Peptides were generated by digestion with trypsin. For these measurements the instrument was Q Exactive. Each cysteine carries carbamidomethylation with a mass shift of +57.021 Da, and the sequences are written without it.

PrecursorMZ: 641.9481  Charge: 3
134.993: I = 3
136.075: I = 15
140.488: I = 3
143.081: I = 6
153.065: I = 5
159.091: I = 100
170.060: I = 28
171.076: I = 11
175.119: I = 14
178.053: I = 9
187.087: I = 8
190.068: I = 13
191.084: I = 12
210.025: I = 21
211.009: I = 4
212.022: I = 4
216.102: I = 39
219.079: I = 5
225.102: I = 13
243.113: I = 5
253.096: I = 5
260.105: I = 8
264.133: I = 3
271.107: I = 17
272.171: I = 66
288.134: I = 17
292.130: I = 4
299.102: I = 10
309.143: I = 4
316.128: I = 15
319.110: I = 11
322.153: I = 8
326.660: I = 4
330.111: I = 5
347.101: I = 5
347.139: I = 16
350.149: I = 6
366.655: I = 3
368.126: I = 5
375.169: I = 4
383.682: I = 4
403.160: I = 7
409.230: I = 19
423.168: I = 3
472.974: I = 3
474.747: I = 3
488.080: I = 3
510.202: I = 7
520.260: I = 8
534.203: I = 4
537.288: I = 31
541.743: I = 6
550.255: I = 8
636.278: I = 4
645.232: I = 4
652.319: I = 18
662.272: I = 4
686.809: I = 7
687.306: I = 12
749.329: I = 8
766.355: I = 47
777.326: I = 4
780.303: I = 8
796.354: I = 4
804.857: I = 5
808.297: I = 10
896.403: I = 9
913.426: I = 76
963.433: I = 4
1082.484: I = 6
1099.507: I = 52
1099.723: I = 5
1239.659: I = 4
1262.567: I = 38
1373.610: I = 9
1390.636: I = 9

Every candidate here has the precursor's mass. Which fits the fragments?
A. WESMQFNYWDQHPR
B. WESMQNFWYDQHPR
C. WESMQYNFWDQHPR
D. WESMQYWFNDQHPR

D - WESMQYWFNDQHPR. Ion matches (b and y): 13 for A, 13 for B, 15 for C and 17 for D.

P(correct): 0.99
Labelled peaks: 175.119 = y1, 272.171 = y2, 409.230 = y3, 537.288 = y4, 652.319 = y5, 326.660 = y5²⁺, 766.355 = y6, 383.682 = y6²⁺, 913.426 = y7, 1099.507 = y8, 550.255 = y8²⁺, 1262.567 = y9, 1390.636 = y10, 804.857 = y12²⁺, 316.128 = b2, 403.160 = b3, 534.203 = b4, 520.260 = y4-NH3, 749.329 = y6-NH3, 896.403 = y7-NH3, 1082.484 = y8-NH3, 541.743 = y8-NH3²⁺, 1373.610 = y10-NH3, 686.809 = y10-H2O²⁺, 687.306 = y10-NH3²⁺, 645.232 = b5-NH3, 808.297 = b6-NH3, 288.134 = a2, 375.169 = a3, 636.278 = precursor-NH3³⁺, 191.084 = internal SM-CO, 219.079 = internal SM, 260.105 = internal MQ, 264.133 = internal QY-CO, 292.130 = internal QY, 322.153 = internal YW-CO, 347.139 = internal SMQ, 350.149 = internal YW, 423.168 = internal MQY, 510.202 = internal SMQY, 136.075 = immonium Y, 159.091 = immonium W